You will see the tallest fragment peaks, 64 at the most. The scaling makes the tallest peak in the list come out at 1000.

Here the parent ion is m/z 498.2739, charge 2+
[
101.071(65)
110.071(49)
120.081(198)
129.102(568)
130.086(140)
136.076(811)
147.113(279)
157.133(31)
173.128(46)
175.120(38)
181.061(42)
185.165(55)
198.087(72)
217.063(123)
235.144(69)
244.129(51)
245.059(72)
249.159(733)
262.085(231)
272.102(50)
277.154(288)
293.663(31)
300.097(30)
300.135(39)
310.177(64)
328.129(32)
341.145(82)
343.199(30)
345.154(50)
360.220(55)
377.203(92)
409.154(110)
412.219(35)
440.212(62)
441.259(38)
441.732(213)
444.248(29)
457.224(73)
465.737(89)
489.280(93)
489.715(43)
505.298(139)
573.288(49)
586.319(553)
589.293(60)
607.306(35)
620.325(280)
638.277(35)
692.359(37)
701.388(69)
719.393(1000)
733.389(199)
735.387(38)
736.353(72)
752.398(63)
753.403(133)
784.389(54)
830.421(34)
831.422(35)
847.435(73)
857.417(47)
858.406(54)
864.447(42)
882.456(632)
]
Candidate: IYVDKTEK
Match confidence: confident
Theoretical neutral mass: 994.5335 Da | Explained intensity: 61% | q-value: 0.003 | Cleavage: one end was not made by the enzyme
Peak assignments: [(719.393, "y6"), (136.076, "imm. Y"), (249.159, "a2"), (882.456, "y7"), (129.102, "y1-18"), (277.154, "b2"), (620.325, "y5"), (147.113, "y1"), (441.732, "y7^2"), (130.086, "y1-17"), (505.298, "y4"), (377.203, "y3"), (701.388, "y6-18"), (310.177, "b5^2"), (244.129, "internal DK"), (864.447, "y7-18"), (831.422, "b7-18"), (343.199, "internal VDK"), (444.248, "internal VDKT")]

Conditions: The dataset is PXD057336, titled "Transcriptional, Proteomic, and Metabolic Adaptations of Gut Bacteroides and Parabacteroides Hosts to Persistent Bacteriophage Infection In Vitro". The protease here was trypsin. Instrument used: Orbitrap Exploris 480. Fragmentation used: HCD.